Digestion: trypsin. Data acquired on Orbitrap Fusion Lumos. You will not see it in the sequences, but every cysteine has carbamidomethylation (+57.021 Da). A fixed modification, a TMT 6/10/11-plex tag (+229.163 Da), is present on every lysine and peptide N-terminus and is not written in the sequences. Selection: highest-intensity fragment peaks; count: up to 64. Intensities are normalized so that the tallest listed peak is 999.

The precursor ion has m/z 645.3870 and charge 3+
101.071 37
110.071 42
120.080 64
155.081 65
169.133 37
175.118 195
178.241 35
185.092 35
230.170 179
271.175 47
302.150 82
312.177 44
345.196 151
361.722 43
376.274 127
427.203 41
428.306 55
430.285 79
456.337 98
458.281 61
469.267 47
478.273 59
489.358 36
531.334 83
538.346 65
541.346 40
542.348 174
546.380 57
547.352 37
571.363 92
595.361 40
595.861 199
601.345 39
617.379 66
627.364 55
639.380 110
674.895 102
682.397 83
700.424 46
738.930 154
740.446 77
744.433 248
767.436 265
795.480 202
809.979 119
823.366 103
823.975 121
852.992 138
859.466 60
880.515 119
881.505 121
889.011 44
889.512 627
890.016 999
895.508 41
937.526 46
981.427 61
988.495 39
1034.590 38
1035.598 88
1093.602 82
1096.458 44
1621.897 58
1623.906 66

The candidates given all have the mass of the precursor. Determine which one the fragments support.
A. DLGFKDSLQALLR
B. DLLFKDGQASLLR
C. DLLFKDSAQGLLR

Candidate C: DLLFKDSAQGLLR. Series b and y, matched ions: 8 for A, 14 for B and 16 for C.

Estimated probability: 0.99
Assignments:
immonium Q: 101.07
immonium F: 120.08
y1: 175.12
cleaved tag: 230.17
y2-17: 271.18
b1: 345.20
a2: 430.29
b2: 458.28
b5(2+): 538.35
b3: 571.36
b6(2+): 595.86
b7(2+): 639.38
b8(2+): 674.90
y10(2+): 682.40
b4-18: 700.42
b9(2+): 738.93
y7: 744.43
b10(2+): 767.44
y12(2+): 795.48
b11(2+): 823.98
y8: 859.47
b12(2+): 880.52